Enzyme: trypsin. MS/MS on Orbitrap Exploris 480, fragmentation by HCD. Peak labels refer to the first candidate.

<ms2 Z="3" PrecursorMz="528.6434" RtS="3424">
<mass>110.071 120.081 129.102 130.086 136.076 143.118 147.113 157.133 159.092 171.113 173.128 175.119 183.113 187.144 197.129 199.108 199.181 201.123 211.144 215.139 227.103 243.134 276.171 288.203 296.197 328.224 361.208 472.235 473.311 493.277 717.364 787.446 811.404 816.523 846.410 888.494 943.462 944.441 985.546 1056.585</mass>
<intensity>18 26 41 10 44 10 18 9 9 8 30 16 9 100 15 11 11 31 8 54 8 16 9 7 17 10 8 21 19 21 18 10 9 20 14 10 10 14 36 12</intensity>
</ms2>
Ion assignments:
  147.11 y1 +K
  473.31 y4 +PTK
  787.45 y7 +GAW
  888.49 y8 +T
  985.55 y9 +P
  493.28 y9²⁺
  1056.59 y10 +A
  215.14 b2 +TI
  328.22 b3 +I
  129.10 y1-H2O
  130.09 y1-NH3
  197.13 b2-H2O
  187.14 a2
  143.12 internal-VA-CO
  171.11 internal-VA
  173.13 internal-TV-CO
  183.11 internal-TV-H2O
  199.11 internal-PT
  201.12 internal-TV
  159.09 imm W
Match: TIITVAPTGAWPTKK [very high]
Monoisotopic mass: 1582.9083 Da; Error: +0.1 ppm; Share of listed intensity explained: 61%; Backbone bonds with an ion: 8 of 14; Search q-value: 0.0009; Measured neutral mass: 1582.908 Da; Order not fixed by the main ion series: T1-I2, T4-V5, G9-W11, P12-K14